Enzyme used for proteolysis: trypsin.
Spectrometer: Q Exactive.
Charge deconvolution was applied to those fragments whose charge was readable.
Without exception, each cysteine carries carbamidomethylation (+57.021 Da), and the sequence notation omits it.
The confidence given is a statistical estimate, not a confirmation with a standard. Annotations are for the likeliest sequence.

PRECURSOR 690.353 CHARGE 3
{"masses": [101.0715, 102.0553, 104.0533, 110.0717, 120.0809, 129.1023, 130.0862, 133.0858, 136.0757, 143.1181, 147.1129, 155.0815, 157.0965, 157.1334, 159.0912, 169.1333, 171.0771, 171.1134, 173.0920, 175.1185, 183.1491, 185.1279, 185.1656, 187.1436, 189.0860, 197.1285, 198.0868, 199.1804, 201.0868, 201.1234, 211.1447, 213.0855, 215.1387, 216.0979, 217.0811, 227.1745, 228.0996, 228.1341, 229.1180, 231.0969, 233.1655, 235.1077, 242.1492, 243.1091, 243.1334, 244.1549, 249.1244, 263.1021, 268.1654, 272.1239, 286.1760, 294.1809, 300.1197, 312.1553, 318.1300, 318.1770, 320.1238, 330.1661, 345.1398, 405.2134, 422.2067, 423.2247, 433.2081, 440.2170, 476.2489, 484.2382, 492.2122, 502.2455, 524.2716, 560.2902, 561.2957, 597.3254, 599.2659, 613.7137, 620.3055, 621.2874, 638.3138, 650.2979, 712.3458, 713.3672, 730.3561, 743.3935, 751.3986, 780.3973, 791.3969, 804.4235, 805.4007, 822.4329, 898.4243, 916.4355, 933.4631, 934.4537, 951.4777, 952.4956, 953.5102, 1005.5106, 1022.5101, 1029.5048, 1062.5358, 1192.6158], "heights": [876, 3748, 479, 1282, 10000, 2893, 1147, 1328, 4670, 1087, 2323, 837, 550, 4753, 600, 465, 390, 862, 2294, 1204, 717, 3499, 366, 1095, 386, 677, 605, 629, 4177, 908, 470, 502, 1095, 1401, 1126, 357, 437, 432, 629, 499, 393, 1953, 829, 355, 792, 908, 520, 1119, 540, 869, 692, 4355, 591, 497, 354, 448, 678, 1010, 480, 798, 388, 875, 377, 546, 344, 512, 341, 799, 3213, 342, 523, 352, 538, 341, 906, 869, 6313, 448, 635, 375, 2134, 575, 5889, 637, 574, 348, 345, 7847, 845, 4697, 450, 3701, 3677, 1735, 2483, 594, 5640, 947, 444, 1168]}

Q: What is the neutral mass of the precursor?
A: Neutral mass = 3 × (m/z − 1.00728) = 2068.037 Da.

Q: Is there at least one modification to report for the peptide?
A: No modifications to list.

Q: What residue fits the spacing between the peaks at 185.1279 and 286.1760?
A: A difference of 101.0481 is observed; it matches threonine (T), residue mass 101.0477.

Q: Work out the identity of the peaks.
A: 120.0809 [immonium F]; 822.4329 [y7]; 638.3138 [y5]; 751.3986 [y6]; 1022.5101 [y9]; 157.1334 [a2]; 916.4355 [b9-H2O]; 294.1809 [y2]; 201.0868 [internal AE]; 102.0553 [immonium E]; 934.4537 [b9]; 951.4777 [y8]; 185.1279 [b2]; 524.2716 [y4]; 129.1023 [y1-H2O]; 147.1129 [y1]; 173.0920 [internal AT]; 730.3561 [b7]; 235.1077 [internal DF-CO]; 216.0979 [internal NT]; 1192.6158 [y11]; 130.0862 [y1-NH3]; 217.0811 [internal TD]; 263.1021 [internal DF]; 187.1436 [internal TL-CO]; 215.1387 [internal TL]; 143.1181 [internal GL-CO]; 330.1661 [internal DTL]; 201.1234 [internal LD-CO]; 620.3055 [y5-H2O]; 423.2247 [y3]; 272.1239 [internal AEA]; 621.2874 [y5-NH3]; 171.1134 [internal GL]; 155.0815 [internal AT-H2O]; 242.1492 [internal GLA]; 502.2455 [b5]; 405.2134 [y3-H2O]; 286.1760 [b3]; 320.1238 [internal DFG]; 197.1285 [internal TL-H2O]; 712.3458 [b7-H2O]; 229.1180 [internal LD]; 198.0868 [internal NT-H2O]; 300.1197 [internal TDT-H2O]; 268.1654 [b3-H2O]; 484.2382 [b5-H2O]; 213.0855 [internal TE-H2O]; 231.0969 [internal TE]; 312.1553 [internal DTL-H2O]; 345.1398 [internal NTE]; 933.4631 [y8-H2O]; 228.1341 [internal IN]; 189.0860 [internal TD-CO]; 433.2081 [internal LDFG]; 318.1300 [internal TDT]; 597.3254 [b6-H2O]; 804.4235 [y7-H2O]; 805.4007 [y7-NH3]; 476.2489 [y8++]; 492.2122 [internal NTEF]

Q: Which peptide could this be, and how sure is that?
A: LATDTLDFGLAEAINTEFK (99%)

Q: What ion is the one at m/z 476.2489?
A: m/z: 476.2489 | Ion: y8++ | Description: the last 8 residues (EAINTEFK), charge 2+

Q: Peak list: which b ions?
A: b2, b3, b5, b7 and b9.